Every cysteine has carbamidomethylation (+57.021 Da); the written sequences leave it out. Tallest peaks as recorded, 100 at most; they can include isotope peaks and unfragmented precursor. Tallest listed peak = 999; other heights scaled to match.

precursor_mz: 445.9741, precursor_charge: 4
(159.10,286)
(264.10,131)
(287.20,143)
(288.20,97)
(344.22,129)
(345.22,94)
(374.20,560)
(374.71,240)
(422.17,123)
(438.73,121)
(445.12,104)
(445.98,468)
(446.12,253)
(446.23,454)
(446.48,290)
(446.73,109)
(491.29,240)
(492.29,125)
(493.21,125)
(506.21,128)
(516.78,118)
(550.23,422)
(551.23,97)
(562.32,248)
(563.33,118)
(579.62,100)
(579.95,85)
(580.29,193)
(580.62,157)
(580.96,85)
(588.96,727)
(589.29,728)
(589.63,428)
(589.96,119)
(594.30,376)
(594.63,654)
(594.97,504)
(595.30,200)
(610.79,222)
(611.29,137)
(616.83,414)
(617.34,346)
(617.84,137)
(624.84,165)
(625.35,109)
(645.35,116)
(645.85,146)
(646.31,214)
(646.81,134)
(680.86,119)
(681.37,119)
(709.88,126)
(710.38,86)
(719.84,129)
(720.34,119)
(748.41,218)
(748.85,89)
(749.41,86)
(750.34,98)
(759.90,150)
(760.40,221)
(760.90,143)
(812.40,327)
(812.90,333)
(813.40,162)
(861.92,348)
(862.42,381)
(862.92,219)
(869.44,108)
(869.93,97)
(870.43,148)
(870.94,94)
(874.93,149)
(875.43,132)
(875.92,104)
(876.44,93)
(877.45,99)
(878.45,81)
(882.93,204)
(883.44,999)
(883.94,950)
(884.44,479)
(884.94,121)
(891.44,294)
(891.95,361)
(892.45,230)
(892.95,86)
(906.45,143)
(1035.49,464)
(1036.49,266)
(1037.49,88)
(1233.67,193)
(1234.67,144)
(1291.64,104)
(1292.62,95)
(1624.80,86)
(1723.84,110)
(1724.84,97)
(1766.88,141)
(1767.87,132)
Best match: MDTGAGSIREAGGAFGKR
Certainty: 0.99
Next best: none in contention
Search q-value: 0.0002
Observed mass: 1779.867 Da
Matched peaks: z1 +R (159.10), z2 +K (287.20), z3 +G (344.22), z4 +F (491.29), z5 +A (562.32), z8++ +AGG (374.20), z9++ +E (438.73), z10++ +R (516.78), z12++ +SI (616.83), z13++ +G (645.35), z14++ +A (680.86), z16++ +TG (759.90), c2 +MD (264.10), c4 +TG (422.17), c5 +A (493.21), c6 +G (550.23), c8 +SI (750.34), c9 +R (906.45), c10 +E (1035.49), c13++ +AGG (610.79), c14++ +A (646.31), c15++ +F (719.84), c17++ +GK (812.40), z2+H (288.20), z3+H (345.22), z4+H (492.29), z5+H (563.33), z8+H (748.41), z9+H (877.45), z12+H (1233.67), p++++ (445.98), p+++ (594.30), z8++ 13C (374.71), p++++ 13C (446.23), p++++ 13C2 (446.48), p++++ 13C3 (446.73), c6 13C (551.23), p+++ 13C (594.63), p+++ 13C2 (594.97), p+++ 13C3 (595.30), c13++ 13C (611.29), z12++ 13C (617.34), z12++ 13C2 (617.84), z13++ 13C (645.85), c14++ 13C (646.81), z14++ 13C (681.37), c15++ 13C (720.34), z8+H 13C (749.41), z16++ 13C (760.40), z16++ 13C2 (760.90), c17++ 13C (812.90), c17++ 13C2 (813.40), z9+H 13C (878.45), c10 13C (1036.49), c10 13C2 (1037.49), z12+H 13C (1234.67)

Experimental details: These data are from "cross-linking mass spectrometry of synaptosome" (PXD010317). The sample is from Mus musculus. Proteins were digested with trypsin. Instrument: LTQ Orbitrap Elite (fragmentation by ETD).